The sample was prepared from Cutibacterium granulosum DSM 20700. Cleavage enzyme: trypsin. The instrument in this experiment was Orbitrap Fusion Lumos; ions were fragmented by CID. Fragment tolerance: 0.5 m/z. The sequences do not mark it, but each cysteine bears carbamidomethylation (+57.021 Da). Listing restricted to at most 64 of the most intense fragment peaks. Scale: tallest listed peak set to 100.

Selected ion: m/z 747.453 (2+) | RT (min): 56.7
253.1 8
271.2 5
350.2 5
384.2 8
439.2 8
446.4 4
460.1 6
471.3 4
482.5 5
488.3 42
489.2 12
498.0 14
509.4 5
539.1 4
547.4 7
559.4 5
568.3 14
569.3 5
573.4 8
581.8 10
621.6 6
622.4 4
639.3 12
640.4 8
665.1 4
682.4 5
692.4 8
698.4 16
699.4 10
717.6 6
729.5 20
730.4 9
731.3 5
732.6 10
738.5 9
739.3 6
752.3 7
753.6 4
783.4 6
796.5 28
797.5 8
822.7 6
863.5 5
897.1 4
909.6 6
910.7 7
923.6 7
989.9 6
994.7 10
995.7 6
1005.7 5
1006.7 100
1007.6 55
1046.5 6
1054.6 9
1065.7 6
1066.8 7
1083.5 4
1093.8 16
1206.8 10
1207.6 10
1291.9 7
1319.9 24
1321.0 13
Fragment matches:
m/z 1006.7: y9
m/z 1007.6: y9 isotope
m/z 488.3: b4
m/z 796.5: y7
m/z 1319.9: b12
m/z 1093.8: b10
m/z 698.4: b6
m/z 568.3: b5-NH3
m/z 498.0: b9(2+)
m/z 1321.0: b12 isotope
m/z 489.2: b4 isotope
m/z 1206.8: b11
m/z 994.7: b9
m/z 581.8: y10(2+)
m/z 738.5: prec-H2O(2+)
m/z 384.2: y3-NH3
m/z 797.5: y7 isotope
m/z 1291.9: a12
m/z 923.6: b8
m/z 1065.7: a10
m/z 909.6: y8
m/z 995.7: b9 isotope
m/z 569.3: b5-NH3 isotope
m/z 271.2: y2-NH3
m/z 682.4: y6-NH3
m/z 482.5: y4-H2O
m/z 471.3: b4-NH3
Peptide candidates:
1. SMLRPLPQAVLLR (prob. 99%)
Calculated monoisotopic mass: 1492.8912 Da
Explained intensity: 64%
Protein's organism: Cutibacterium granulosum
Observed mass: 1492.891 Da
Cleavage: one end was not made by the enzyme